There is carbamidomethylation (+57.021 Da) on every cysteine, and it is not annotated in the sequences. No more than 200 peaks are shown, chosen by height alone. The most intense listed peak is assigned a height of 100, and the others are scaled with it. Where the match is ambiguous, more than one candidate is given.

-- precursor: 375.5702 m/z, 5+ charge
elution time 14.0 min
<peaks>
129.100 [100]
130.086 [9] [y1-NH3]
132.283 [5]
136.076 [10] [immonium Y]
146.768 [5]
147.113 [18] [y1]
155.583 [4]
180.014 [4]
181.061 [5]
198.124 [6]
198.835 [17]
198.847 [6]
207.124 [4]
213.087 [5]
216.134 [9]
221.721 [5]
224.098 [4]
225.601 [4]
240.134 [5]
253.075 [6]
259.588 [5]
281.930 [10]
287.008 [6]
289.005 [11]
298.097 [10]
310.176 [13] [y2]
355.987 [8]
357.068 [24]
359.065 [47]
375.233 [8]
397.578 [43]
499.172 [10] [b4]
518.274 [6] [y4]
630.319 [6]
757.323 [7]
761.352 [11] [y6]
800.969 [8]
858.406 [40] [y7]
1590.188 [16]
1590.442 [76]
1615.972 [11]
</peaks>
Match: SCHNSSQSKPDQAHYK
Reliability: 0.90
Close rivals: none close
Formula: C76H116N26O28S
Theoretical neutral mass: 1872.8173 Da
Precursor error: -1.4 ppm
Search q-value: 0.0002
Precursor neutral mass: 1872.815 Da
Stretches of unproven order: S1-N4, S5-K9, D11-Q12, A13-H14

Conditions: The sample under study is from Schistosoma mansoni. The sample: material: esophageal fragment; time: adult, 45 days after mouse infection. The protease used was trypsin.